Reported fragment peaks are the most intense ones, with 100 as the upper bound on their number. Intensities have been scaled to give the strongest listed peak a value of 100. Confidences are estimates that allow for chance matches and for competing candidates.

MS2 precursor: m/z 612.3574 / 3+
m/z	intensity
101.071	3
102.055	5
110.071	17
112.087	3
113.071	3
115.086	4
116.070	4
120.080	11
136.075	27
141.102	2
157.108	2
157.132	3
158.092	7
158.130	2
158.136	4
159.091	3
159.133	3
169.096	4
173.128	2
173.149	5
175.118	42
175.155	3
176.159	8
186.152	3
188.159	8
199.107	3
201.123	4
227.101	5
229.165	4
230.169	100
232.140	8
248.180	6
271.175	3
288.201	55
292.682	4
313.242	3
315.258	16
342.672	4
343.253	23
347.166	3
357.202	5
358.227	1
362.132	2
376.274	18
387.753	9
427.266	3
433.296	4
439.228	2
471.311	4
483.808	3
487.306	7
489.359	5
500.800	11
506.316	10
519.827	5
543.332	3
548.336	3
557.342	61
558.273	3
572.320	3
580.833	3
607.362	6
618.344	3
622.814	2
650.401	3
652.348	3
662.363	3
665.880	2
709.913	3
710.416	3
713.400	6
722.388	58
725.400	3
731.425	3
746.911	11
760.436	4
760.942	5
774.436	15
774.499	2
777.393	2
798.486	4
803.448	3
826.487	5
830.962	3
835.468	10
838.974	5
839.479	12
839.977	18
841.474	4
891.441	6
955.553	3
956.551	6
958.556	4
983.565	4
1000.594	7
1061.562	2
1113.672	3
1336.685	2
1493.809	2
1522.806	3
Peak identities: 175.118 y1 +R | 288.201 y2 +I | 774.499 y4 +K[TMT6plex]E | 387.753 y4 2+ | 1000.594 y6 +PE | 500.800 y6 2+ | 1113.672 y7 +L | 557.342 y7 2+ | 746.911 y10 2+ +YTD | 343.253 b1 +[TMT6plex]-I | 506.316 b2 +Y | 607.362 b3 +T | 722.388 b4 +D | 835.468 b5 +L | 1061.562 b7 +PE | 709.913 b8 2+ +K[TMT6plex] | 774.436 b9 2+ +E | 157.108 y1-H2O | 158.092 y1-NH3 | 271.175 y2-NH3 | 983.565 y6-NH3 | 548.336 y7-H2O 2+ | 315.258 a1 | 199.107 int PE-CO | 227.101 int PE | 487.306 int EK[TMT6plex] | 713.400 int PEK[TMT6plex]E | 826.487 int PEK[TMT6plex]EI | 102.055 immonium E | 112.087 immonium R-NH3 | 136.075 immonium Y | 230.169 whole tag | 710.416 b8 2+ isotope
Potential peptides:
- [TMT6plex]-IYTDLPEK[TMT6plex]EIR	very high, 99%
Calculated monoisotopic mass: 1834.0606 Da | Intensity explained: 64% | Bonds covered: 9 of 10 | Protein: GTPase, IMAP family member 7 (Gimap7, Q8R379) | Protein positions: 221-231 | Taxon: Mus musculus | Measured neutral mass: 1834.050 Da | Residues the ladder does not order: P6-E7

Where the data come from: The material is from Mus musculus. The sample: material: CD4+ T cell blasts; extract: streptavidin affinity purification; mixed: p110δ-AviTag vs control pull-down, unstimulated vs TCR-stimulated. Digest: trypsin. Spectra from Q Exactive Plus, fragmentation method HCD.